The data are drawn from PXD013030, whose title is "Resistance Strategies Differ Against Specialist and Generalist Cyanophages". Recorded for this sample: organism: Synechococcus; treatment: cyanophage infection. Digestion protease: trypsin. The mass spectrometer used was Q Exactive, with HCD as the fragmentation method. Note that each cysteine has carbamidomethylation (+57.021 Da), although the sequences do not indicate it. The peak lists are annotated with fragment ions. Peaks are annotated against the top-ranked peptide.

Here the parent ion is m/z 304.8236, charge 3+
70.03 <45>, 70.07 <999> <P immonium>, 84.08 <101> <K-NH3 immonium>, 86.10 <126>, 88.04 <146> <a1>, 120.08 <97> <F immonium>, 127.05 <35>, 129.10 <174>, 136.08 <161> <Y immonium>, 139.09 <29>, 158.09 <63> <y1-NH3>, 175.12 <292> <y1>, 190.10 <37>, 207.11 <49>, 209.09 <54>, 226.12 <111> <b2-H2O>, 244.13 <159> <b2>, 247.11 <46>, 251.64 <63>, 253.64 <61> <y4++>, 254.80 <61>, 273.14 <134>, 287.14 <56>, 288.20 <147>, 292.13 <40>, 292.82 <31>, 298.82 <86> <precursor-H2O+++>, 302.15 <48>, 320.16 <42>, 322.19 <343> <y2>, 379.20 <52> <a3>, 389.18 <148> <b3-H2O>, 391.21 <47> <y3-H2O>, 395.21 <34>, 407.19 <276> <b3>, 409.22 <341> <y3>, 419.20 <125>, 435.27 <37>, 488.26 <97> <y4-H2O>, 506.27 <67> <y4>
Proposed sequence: DKYPSFR - confident
Modifications: none | Elemental formula: C42H61N11O12 | Calculated monoisotopic mass: 911.4501 Da | Error: -1.3 ppm | Matched intensity: 72%